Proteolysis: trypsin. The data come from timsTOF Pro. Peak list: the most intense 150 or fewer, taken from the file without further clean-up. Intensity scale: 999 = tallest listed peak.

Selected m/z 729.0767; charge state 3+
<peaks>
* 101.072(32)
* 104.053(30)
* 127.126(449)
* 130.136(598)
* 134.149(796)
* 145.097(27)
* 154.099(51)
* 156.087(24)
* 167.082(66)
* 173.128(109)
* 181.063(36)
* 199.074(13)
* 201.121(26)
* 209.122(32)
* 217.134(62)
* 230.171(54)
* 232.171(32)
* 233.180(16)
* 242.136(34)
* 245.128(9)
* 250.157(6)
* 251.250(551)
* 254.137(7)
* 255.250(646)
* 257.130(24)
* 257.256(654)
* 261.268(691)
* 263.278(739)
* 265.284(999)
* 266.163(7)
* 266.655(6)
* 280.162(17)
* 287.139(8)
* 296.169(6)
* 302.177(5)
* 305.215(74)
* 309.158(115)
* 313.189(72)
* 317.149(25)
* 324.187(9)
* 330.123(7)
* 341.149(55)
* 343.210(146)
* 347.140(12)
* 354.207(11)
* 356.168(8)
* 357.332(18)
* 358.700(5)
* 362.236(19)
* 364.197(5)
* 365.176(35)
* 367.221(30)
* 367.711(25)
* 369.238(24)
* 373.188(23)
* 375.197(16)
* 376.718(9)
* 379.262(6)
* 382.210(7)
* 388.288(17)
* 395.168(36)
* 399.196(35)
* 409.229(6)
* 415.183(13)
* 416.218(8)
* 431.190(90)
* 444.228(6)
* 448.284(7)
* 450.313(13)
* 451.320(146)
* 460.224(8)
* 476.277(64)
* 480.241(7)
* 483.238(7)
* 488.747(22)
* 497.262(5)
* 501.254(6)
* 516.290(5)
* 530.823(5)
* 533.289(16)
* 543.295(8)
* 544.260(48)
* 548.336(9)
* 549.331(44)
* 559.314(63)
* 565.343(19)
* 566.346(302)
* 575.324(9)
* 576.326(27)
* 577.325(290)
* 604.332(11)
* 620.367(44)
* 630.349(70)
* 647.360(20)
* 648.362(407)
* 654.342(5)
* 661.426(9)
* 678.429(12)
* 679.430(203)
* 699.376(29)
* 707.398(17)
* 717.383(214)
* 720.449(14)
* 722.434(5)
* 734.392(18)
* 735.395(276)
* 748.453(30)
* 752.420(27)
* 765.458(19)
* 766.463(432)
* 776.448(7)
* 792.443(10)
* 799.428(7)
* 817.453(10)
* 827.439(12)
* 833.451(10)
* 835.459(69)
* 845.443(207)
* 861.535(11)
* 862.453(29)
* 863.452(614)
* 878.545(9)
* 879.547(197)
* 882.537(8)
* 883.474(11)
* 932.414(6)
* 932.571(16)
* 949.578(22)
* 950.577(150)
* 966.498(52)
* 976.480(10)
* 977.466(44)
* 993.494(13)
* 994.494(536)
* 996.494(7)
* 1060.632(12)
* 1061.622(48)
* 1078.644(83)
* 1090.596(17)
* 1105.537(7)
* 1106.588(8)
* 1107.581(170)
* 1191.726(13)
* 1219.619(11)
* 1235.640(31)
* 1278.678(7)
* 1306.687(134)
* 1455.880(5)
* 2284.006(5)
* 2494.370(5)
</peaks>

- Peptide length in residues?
  Length: 15 residues.

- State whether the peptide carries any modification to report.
  Yes, list a TMTpro tag on the N-terminus and a TMTpro tag on K15.

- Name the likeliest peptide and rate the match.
  1. [+304.2071]-GNTASQMIQALSLDK[+304.2071] (prob. 99%)

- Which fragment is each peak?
  101.072	Imm-Q
104.053	Imm-M
127.126	tag reporter
130.136	tag reporter
134.149	tag reporter
305.215	tag ion
313.189	internal IQA
347.140	internal SQM
362.236	b1
373.188	internal QMI
444.228	internal MIQA
448.284	a2
451.320	y1
460.224	internal SQMI
476.277	b2
530.823	y7-18^2
548.336	y2-18
549.331	a3
559.314	b3-18
566.346	y2
577.325	b3
620.367	a4
630.349	b4-18
648.362	b4
661.426	y3-18
679.430	y3
707.398	a5
717.383	b5-18
735.395	b5
748.453	y4-18
766.463	y4
835.459	a6
845.443	b6-18
861.535	y5-18
863.452	b6
879.547	y5
932.571	y6-18
950.577	y6
966.498	a7
976.480	b7-18
977.466	b7-17
994.494	b7
1060.632	y7-18
1061.622	y7-17
1078.644	y7
1107.581	b8
1191.726	y8
1235.640	b9

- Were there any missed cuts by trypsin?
  The peptide contains none.

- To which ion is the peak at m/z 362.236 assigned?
  mz=362.236; ion=b1; description=the first residue (G), charge 1+

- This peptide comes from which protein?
  Serpin B6 (LOC100760352, A0A8C2M7B0), residues 68 to 82; it is shared, with other genes numbering 1.